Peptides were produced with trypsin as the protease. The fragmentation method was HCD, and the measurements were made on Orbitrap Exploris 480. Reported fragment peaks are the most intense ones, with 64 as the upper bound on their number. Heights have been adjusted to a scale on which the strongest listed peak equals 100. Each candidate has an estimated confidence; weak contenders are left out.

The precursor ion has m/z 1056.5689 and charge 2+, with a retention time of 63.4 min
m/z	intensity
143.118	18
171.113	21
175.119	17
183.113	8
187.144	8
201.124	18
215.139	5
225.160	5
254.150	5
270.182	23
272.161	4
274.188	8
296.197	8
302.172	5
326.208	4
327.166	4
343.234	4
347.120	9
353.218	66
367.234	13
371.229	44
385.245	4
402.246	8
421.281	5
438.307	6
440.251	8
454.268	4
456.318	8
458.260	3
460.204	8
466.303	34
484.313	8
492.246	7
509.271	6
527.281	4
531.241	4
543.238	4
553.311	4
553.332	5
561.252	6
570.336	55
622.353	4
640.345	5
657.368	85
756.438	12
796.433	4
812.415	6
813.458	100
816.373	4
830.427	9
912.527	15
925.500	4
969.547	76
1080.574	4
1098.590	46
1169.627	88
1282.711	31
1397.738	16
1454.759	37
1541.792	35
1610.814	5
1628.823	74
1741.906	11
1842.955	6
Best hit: GIVTISSGDIAEGVGVSPAQVR (0.99)
Mods: none | Formula: C90H154N26O32 | Mass error: +0.5 ppm | Share of listed intensity explained: 90% | Neutral mass: 2111.123 Da
Peak identities: 143.118 is a2 | 171.113 is b2 | 175.119 is y1 | 183.113 is int VT-H2O | 187.144 is int TI-CO | 201.124 is int VT | 215.139 is int TI | 270.182 is b3 | 274.188 is y2 | 302.172 is int TIS | 343.234 is a4 | 347.120 is int SSGD | 353.218 is b4-H2O | 371.229 is b4 | 402.246 is y3 | 456.318 is a5 | 466.303 is b5-H2O | 484.313 is b5 | 553.311 is y5-NH3 | 553.332 is b6-H2O | 570.336 is y5 | 640.345 is y6-NH3 | 657.368 is y6 | 756.438 is y7 | 796.433 is y8-NH3 | 812.415 is b9-H2O | 813.458 is y8 | 830.427 is b9 | 912.527 is y9 | 925.500 is b10-H2O | 969.547 is y10 | 1080.574 is y11-H2O | 1098.590 is y11 | 1169.627 is y12 | 1282.711 is y13 | 1397.738 is y14 | 1454.759 is y15 | 1541.792 is y16 | 1610.814 is y17-H2O | 1628.823 is y17 | 1741.906 is y18 | 1842.955 is y19